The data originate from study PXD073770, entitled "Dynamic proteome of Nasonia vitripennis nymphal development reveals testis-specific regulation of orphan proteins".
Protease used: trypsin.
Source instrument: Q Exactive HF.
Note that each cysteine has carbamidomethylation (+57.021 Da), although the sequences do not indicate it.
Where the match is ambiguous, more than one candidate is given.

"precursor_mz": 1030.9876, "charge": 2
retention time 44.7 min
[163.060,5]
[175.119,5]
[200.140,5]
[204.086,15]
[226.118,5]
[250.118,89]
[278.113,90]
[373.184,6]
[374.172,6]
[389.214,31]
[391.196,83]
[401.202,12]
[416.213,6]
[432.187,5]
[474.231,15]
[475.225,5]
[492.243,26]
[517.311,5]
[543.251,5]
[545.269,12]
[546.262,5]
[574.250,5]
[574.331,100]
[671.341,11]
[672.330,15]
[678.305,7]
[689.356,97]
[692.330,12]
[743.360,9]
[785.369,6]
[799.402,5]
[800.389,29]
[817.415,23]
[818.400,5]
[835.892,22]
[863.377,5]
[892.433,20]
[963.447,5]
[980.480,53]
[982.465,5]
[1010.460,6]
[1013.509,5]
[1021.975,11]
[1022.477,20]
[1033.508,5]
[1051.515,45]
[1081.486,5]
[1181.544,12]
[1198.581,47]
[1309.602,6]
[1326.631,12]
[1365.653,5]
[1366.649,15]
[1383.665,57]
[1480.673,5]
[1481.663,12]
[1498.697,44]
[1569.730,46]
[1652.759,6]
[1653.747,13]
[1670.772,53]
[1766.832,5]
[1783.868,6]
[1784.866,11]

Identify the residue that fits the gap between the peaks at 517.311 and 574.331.
Subtraction gives 57.020, which matches the residue mass of glycine (G) (57.021).

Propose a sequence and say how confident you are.
1. NYLTADGQFAYQN(+0.98)GKGNAK [0.99]

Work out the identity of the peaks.
* 389.214 = y4
* 517.311 = y5
* 574.331 = y6
* 689.356 = y7
* 817.415 = y8
* 980.480 = y9
* 1051.515 = y10
* 1198.581 = y11
* 1326.631 = y12
* 1383.665 = y13
* 692.330 = y13²⁺
* 1498.697 = y14
* 1569.730 = y15
* 785.369 = y15²⁺
* 1670.772 = y16
* 835.892 = y16²⁺
* 1783.868 = y17
* 892.433 = y17²⁺
* 278.113 = b2
* 391.196 = b3
* 492.243 = b4
* 678.305 = b6
* 1010.460 = b9
* 1081.486 = b10
* 200.140 = y2-H2O
* 672.330 = y7-NH3
* 800.389 = y8-NH3
* 963.447 = y9-NH3
* 1181.544 = y11-NH3
* 1309.602 = y12-NH3
* 1366.649 = y13-NH3
* 1480.673 = y14-H2O
* 1481.663 = y14-NH3
* 1652.759 = y16-H2O
* 1653.747 = y16-NH3
* 1766.832 = y17-NH3
* 373.184 = b3-H2O
* 374.172 = b3-NH3
* 474.231 = b4-H2O
* 545.269 = b5-H2O
* 546.262 = b5-NH3
* 250.118 = a2
* 982.465 = a9
* 1021.975 = p-H2O²⁺
* 1022.477 = p-NH3²⁺
* 401.202 = int. LTAD
* 1784.866 = y17 iso1